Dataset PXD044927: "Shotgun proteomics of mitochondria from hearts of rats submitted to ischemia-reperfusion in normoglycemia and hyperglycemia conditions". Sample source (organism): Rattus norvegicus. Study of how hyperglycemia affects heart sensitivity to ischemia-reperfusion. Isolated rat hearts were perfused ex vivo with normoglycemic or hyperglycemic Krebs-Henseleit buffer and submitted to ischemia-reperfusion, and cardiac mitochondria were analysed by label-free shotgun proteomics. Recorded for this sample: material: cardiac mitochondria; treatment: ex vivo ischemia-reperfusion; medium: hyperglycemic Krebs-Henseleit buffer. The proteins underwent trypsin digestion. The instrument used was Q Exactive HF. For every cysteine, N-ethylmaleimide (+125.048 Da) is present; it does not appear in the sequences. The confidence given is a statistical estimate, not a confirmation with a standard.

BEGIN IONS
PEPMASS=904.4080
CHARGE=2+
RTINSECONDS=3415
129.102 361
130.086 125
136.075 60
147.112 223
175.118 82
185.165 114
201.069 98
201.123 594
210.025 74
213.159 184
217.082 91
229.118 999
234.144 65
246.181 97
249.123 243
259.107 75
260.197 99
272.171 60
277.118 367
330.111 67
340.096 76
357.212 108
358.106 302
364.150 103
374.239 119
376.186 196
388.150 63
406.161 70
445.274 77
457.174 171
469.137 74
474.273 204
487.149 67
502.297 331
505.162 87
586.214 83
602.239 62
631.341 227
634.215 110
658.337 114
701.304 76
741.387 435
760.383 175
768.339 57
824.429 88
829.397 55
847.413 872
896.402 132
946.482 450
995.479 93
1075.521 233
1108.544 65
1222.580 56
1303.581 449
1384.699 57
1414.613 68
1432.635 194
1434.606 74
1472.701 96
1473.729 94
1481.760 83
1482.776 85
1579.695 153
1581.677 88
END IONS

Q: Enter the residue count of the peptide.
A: A total of 15 residues.

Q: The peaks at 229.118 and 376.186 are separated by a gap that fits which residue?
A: Spacing 147.068 -> phenylalanine (F), residue mass 147.068.

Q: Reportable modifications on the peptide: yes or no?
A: Modifications to report: none.

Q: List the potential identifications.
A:
  VEFECEVSEEGAQVK 99%

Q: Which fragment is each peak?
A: 229.118 -> b2, 847.413 -> y8, 201.123 -> a2, 946.482 -> y9, 1303.581 -> y11, 277.118 -> internal EF, 129.102 -> y1-18, 502.297 -> y5, 358.106 -> internal EC, 249.123 -> internal EF-28, 1075.521 -> y10, 631.341 -> y6, 147.112 -> y1, 376.186 -> b3, 1432.635 -> y12, 760.383 -> y7, 457.174 -> internal CEV, 1579.695 -> y13, 130.086 -> y1-17, 374.239 -> y3, 634.215 -> internal EFEC, 357.212 -> y3-17, 246.181 -> y2, 217.082 -> internal SE, 586.214 -> internal ECEV, 445.274 -> y4, 340.096 -> internal EC-18, 259.107 -> internal EF-18, 469.137 -> internal ECE-18, 406.161 -> internal EFE, 1414.613 -> y12-18, 330.111 -> internal EC-28, 487.149 -> internal ECE, 388.150 -> internal EFE-18, 829.397 -> y8-18

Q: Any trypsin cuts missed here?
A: No missed cleavages.

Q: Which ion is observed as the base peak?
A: m/z 229.118 is due to b2, that is, the first 2 residues (VE), charge 1+.

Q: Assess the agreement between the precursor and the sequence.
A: The theoretical value, m/z 904.4064, yields a relative error of +1.8 ppm.